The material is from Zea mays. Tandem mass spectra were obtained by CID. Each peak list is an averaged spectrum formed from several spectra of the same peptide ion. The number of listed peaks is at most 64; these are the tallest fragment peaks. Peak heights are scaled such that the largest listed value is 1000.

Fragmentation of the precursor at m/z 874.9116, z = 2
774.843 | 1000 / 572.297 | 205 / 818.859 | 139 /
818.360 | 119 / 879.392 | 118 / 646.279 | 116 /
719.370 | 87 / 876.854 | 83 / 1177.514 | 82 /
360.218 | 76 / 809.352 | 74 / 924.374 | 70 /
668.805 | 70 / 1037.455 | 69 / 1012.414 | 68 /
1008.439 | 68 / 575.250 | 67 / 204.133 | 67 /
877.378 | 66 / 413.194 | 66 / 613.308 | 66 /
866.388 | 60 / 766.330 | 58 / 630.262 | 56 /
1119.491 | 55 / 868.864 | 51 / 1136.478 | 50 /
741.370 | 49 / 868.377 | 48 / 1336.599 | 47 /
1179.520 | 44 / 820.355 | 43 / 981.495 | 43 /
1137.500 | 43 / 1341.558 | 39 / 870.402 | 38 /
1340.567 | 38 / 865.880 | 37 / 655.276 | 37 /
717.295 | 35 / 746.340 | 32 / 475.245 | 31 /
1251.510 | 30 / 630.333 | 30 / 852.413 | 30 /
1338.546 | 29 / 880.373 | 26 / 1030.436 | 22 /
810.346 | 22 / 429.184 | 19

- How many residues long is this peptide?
  Its length is 16 residues.

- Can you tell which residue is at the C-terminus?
  Lysine, written K.

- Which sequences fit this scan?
  ISPLSDQEC[Carbamidomethyl]FPDVGGK (very strong, 99%)

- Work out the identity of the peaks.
  204.133: y2
360.218: y4
413.194: int(PLSD)
475.245: y5
572.297: y6
613.308: b6
717.295: y13-H2O++
719.370: y7
741.370: b7
766.330: y14-NH3++
774.843: y14++
809.352: y15-H2O++
818.360: y15++
818.859: y15++ M+1
852.413: b8-H2O
865.880: p-H2O++
866.388: p-NH3++
870.402: b8
879.392: y8
1008.439: y9
1012.414: b9-H2O
1030.436: b9
1119.491: y10-NH3
1136.478: y10
1177.514: b10
1251.510: y11
1338.546: y12

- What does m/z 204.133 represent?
  The signal at m/z 204.133 is annotated y2: the last 2 residues (GK), charge 1+.

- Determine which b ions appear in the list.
  b6, b7, b8, b9 and b10.